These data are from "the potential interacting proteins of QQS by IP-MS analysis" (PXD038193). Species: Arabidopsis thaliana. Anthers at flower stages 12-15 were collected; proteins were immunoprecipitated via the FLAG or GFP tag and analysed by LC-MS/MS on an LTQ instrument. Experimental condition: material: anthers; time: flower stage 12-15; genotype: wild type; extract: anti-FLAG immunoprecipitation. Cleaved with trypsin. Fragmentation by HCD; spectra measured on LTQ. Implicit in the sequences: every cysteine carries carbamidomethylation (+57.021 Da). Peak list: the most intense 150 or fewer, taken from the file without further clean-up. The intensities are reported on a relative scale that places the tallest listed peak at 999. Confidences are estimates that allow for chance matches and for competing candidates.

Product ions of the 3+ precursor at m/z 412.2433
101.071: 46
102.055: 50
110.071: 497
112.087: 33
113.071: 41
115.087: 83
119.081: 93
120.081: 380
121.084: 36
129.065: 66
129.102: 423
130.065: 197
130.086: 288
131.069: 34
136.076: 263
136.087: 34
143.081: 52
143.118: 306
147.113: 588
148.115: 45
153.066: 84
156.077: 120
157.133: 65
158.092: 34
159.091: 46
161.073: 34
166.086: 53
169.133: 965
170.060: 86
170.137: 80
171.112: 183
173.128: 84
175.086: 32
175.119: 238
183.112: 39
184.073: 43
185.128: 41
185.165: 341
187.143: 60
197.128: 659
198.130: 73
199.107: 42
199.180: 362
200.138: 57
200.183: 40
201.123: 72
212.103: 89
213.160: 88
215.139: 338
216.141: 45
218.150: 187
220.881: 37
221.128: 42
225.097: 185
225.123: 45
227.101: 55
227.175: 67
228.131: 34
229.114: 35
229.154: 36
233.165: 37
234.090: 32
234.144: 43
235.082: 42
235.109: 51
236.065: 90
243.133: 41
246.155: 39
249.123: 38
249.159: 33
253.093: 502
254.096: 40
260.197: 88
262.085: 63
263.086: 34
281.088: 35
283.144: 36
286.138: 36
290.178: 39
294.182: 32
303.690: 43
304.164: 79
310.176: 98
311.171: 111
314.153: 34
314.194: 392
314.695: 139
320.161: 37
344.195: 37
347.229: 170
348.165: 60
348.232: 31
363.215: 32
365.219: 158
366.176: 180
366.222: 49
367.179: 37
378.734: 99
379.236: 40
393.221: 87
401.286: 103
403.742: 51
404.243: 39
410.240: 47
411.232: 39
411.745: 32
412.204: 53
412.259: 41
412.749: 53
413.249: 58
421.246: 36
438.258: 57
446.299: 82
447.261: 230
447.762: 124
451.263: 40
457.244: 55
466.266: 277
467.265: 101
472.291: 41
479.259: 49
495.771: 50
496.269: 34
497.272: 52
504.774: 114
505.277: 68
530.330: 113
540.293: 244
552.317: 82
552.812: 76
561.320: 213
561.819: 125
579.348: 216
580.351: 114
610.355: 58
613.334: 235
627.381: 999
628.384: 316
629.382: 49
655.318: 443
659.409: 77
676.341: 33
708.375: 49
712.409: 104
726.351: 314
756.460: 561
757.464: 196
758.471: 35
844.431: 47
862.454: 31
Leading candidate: LLDHPNVVSLK
Certainty: 0.99
Runners-up: none
Precursor mass error: -0.0 ppm; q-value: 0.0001; Residues whose order the peaks leave open: N6-V7
Assignments: 147.11 y1, 756.46 y7, 110.07 Imm-H, 129.10 y1-H2O, 199.18 a2, 215.14 y4-NH3²⁺, 130.09 y1-NH3, 447.26 y8²⁺, 561.32 y10²⁺, 757.46 y7+i, 366.18 internal LDH, 347.23 y3, 561.82 y10²⁺+i, 447.76 y8²⁺+i, 504.77 y9²⁺, 311.17 internal PNV, 378.73 y7²⁺, 260.20 y2, 552.32 y10-H2O²⁺, 446.30 y4, 659.41 y6, 505.28 y9²⁺+i, 227.18 b2, 610.36 internal PNVVSL, 438.26 y8-H2O²⁺, 497.27 internal PNVVS, 495.77 y9-H2O²⁺, 479.26 b4, 410.24 internal PNVV, 148.12 y1+i, 200.18 a2+i, 379.24 y7²⁺+i, 451.26 a4, 367.18 internal LDH+i, 758.47 y7+2i, 496.27 y9-H2O²⁺+i, 348.23 y3+i
Probable second peptide in the scan: VADFFAR/2 at m/z 413.22, with 171.11 b2, 175.12 y1, 246.16 y2, 286.14 b3, 393.22 y3, 540.29 y4, 655.32 y5, 726.35 y6